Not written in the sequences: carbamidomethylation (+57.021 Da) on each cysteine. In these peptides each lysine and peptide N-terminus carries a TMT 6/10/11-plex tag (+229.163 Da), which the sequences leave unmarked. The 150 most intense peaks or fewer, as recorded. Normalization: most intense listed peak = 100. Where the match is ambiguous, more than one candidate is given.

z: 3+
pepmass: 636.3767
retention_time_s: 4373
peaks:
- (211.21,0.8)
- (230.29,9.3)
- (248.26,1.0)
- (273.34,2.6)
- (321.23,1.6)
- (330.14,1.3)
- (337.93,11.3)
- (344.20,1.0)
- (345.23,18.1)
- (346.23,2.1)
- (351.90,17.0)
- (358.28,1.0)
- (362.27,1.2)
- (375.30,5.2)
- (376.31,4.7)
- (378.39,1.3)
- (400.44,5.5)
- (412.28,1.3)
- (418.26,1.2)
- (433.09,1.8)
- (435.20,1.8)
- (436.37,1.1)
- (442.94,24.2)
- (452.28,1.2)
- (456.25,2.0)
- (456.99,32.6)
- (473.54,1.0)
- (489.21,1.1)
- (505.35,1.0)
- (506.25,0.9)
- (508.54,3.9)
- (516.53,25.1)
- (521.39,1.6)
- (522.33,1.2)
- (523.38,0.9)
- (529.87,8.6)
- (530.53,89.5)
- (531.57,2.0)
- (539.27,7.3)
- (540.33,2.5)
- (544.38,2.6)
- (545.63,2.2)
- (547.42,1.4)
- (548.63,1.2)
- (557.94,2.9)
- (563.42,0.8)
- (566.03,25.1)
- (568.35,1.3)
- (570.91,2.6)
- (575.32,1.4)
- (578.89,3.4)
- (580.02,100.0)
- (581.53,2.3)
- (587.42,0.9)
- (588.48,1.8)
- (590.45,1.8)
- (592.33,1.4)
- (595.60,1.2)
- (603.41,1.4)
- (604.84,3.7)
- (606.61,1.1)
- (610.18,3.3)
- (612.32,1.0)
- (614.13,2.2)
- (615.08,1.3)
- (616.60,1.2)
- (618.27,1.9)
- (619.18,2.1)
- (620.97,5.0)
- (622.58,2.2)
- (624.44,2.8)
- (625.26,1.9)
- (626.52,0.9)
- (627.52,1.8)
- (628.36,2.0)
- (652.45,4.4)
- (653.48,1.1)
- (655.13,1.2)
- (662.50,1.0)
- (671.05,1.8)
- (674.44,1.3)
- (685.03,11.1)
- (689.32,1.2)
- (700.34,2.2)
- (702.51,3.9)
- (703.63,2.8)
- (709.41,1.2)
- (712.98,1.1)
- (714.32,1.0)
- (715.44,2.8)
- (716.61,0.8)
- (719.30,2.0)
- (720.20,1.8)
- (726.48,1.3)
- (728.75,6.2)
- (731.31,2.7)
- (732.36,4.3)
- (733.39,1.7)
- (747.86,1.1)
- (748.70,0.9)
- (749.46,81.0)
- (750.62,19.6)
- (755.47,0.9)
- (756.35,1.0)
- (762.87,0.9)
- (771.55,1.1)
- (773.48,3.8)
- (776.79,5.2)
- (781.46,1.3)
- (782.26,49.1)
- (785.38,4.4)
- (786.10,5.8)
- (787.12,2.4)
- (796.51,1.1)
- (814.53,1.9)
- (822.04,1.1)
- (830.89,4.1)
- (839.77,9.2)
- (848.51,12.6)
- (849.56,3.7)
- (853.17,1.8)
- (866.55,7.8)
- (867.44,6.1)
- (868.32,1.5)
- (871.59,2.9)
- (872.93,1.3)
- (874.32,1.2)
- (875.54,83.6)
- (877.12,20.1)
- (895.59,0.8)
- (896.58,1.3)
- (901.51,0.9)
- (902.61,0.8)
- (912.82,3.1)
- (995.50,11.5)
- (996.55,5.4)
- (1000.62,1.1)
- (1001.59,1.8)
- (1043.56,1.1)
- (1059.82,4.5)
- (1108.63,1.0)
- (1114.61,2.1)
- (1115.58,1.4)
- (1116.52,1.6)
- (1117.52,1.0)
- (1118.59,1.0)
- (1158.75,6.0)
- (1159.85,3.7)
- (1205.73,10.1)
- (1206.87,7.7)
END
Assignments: y4 = 539.27, y5 = 652.45, y6 = 749.46, y6²⁺ = 375.30, y7 = 848.51, y8 = 995.50, y10 = 1205.73, y11²⁺ = 782.26, b1 = 345.23, b2 = 702.51, b2²⁺ = 351.90, b4²⁺ = 456.99, b5 = 1059.82, b5²⁺ = 530.53, b6 = 1158.75, b6²⁺ = 580.02, b8²⁺ = 685.03, y6-NH3 = 732.36, y4+i = 540.33, y5+i = 653.48, y6-NH3+i = 733.39, y6+i = 750.62, y7+i = 849.56, y8+i = 996.55, b6+i = 1159.85, y10+i = 1206.87
Ranked matches: {"DKPIFVPLSNYR": "99%"}
Precursor error: +0.0 ppm
Share of listed intensity explained: 54%
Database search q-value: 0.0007
Protein: Napsin-A (NAPSA, O96009)
Neutral mass: 1906.108 Da
Cleavage: one end was not made by the enzyme

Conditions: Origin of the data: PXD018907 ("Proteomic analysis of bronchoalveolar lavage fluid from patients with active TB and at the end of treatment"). The biological source of the sample is Homo sapiens. The sample: material: bronchoalveolar lavage fluid supernatant; mixed groups: active TB pretreatment and end of treatment in one TMT set; extract: albumin and IgG depleted, C18 StageTip fractionated peptides; fraction: fraction 8. Proteins were proteolysed with trypsin. For these measurements the instrument was Orbitrap Fusion Lumos and fragmentation was done by CID. Expect fragment mass errors of up to 0.5 m/z.